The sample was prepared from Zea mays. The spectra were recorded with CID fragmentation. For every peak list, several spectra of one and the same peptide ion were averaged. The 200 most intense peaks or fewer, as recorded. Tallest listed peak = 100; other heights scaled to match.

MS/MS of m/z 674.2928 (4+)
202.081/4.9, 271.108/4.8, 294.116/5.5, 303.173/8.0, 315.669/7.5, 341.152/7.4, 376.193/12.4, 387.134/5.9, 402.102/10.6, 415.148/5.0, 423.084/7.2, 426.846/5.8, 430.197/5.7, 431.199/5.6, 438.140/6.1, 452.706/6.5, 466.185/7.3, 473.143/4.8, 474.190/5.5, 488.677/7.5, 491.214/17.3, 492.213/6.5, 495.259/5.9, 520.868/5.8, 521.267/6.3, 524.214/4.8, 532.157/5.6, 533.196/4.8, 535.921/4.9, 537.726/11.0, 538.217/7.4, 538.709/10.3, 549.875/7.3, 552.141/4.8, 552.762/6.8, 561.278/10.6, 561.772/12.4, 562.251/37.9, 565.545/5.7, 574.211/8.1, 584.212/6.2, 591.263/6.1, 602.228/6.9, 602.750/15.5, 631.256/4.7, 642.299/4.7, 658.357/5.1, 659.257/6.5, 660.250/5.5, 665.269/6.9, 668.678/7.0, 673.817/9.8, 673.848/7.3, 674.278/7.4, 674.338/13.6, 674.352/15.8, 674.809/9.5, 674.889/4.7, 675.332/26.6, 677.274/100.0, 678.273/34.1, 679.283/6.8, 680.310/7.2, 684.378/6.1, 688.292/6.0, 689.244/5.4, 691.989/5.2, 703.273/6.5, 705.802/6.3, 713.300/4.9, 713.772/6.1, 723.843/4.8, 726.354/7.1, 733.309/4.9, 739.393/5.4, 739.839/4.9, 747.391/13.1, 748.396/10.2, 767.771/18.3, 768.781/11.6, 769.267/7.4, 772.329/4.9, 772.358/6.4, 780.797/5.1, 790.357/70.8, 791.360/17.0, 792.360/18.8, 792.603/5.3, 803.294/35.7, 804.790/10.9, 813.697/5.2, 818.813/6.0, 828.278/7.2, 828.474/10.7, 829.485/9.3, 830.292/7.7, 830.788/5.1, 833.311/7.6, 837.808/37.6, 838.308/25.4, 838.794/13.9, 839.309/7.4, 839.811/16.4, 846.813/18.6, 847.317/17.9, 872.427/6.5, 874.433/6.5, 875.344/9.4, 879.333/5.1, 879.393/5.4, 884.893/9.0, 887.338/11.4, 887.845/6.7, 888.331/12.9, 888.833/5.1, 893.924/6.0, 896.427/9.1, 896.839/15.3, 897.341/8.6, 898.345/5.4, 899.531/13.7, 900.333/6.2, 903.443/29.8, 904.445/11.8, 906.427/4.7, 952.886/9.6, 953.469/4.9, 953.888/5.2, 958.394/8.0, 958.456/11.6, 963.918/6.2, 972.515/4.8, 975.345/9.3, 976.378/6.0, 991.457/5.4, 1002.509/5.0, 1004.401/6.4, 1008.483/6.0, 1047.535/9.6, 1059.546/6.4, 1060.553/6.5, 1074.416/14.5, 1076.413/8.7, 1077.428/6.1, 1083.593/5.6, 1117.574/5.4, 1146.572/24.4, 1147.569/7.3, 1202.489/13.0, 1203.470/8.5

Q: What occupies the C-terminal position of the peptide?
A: R, arginine.

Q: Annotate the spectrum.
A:
202.081	int(GSG)
376.193	y4
474.190	y5-NH3
491.214	y5
492.213	y5 13C
562.251	y6
659.257	y7-H2O
660.250	y7-NH3
674.278	precursor++++
677.274	y7
678.273	y7 13C
679.283	y7 13C2
767.771	b12++
772.358	y8-H2O
790.357	y8
791.360	y8 13C
803.294	b13++
828.278	b6
837.808	b14-H2O++
838.308	b14-H2O++ 13C
846.813	b14++
847.317	b14++ 13C
887.338	b15-H2O++
887.845	b15-H2O++ 13C
903.443	y9
904.445	y9 13C
952.886	b16++
975.345	b7
1002.509	y10
1074.416	b8
1202.489	b9

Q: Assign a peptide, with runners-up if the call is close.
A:
- MHFHDC[Carbamidomethyl]FVQGC[Carbamidomethyl]DASVLLDADGSGR, 0.99

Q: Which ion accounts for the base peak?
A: Peak m/z 677.274 -> y7: the last 7 residues (DADGSGR), charge 1+.

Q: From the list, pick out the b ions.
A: b6, b7, b8, b9, b12, b13, b14 and b16.

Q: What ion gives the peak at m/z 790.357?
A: The signal at m/z 790.357 is annotated y8: the last 8 residues (LDADGSGR), charge 1+.

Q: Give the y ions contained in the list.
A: y4, y5, y6, y7, y8, y9 and y10.